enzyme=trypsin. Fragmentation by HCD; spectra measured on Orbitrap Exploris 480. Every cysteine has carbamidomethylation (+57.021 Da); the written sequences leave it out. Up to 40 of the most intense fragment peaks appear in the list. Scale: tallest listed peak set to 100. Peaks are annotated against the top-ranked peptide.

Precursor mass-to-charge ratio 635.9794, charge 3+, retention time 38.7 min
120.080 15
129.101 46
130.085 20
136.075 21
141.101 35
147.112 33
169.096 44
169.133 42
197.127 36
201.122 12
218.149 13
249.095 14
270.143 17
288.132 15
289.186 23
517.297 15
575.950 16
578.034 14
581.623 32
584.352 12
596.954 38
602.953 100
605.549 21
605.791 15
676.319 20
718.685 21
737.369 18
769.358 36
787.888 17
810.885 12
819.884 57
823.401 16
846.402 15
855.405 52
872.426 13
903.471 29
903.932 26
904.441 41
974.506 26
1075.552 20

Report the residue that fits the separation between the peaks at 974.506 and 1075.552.
The difference is 101.046, which corresponds to threonine (T), residue mass 101.048.

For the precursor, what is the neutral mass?
By the relation M = (m/z − 1.00728) × 3, M is 1904.916 Da.

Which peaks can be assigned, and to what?
| m/z | ion |
|---|---|
| 147.112 | y1 |
| 218.149 | y2 |
| 289.186 | y3 |
| 517.297 | y5 |
| 903.471 | y8 |
| 974.506 | y9 |
| 1075.552 | y10 |
| 676.319 | y12++ |
| 769.358 | y13++ |
| 819.884 | y14++ |
| 855.405 | y15++ |
| 903.932 | y16++ |
| 602.953 | y16+++ |
| 197.127 | b2 |
| 129.101 | y1-H2O |
| 130.085 | y1-NH3 |
| 201.122 | y2-NH3 |
| 787.888 | y14-CH4SO++ |
| 810.885 | y14-H2O++ |
| 823.401 | y15-CH4SO++ |
| 846.402 | y15-H2O++ |
| 169.133 | a2 |
| 141.101 | internal-PA-CO |
| 169.096 | internal-PA |
| 270.143 | internal-PAT |
| 288.132 | internal-TW |
| 904.441 | y16++ isotope |

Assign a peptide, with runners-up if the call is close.
VPATWEM[Oxidation]TAEEKLDAAK
Confidence in the match: very high